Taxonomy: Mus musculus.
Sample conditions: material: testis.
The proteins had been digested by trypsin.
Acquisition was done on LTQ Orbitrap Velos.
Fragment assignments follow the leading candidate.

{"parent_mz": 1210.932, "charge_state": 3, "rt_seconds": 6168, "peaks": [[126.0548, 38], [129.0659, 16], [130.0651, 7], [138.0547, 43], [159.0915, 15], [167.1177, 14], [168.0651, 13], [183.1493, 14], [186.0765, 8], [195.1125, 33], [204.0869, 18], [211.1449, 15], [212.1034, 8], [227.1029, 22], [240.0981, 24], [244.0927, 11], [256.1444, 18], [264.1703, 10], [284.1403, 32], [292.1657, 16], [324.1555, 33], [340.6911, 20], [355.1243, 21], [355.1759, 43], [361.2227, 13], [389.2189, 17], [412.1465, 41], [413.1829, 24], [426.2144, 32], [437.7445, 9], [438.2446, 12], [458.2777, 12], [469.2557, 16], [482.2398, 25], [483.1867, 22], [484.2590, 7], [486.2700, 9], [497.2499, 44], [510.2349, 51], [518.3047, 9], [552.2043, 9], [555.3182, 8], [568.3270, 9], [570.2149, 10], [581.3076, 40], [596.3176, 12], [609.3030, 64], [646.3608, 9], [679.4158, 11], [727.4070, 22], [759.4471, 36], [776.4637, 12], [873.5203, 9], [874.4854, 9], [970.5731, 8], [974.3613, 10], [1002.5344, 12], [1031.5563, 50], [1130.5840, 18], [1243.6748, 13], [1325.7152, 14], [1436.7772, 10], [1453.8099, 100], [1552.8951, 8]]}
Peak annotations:
159.0915	Imm-W
240.0981	b(2)-18
244.0927	internal DGA
324.1555	internal PPE
355.1243	b(3)-18
355.1759	internal PWA
412.1465	b(4)-18
413.1829	internal EPW
426.2144	internal PWAA
437.7445	y(7)^2+
483.1867	b(5)-18
497.2499	internal PWAAA
510.2349	internal PPEW
518.3047	y(4)
570.2149	b(6)-18
596.3176	internal PWAAAV
609.3030	internal PPEWV
646.3608	y(5)
727.4070	y(12)^2+
759.4471	y(6)
874.4854	y(7)
974.3613	b(10)
1002.5344	y(8)
1031.5563	y(17)^2+
1130.5840	y(9)
1243.6748	y(10)
1436.7772	y(12)-17
1453.8099	y(12)
1552.8951	y(13)
Proposed peptide: EQDGASADAEPWAAAVPPEWVPIIQQDIQSQRK, probability 90%
Mods: none
Bond coverage: 11 of 32
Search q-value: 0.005
Neutral mass: 3629.774 Da
Peptide ends: one end was not made by the enzyme
Stretches of unproven order: E1-E10, P11-V16, P17-W20, P22-I23, S30-K33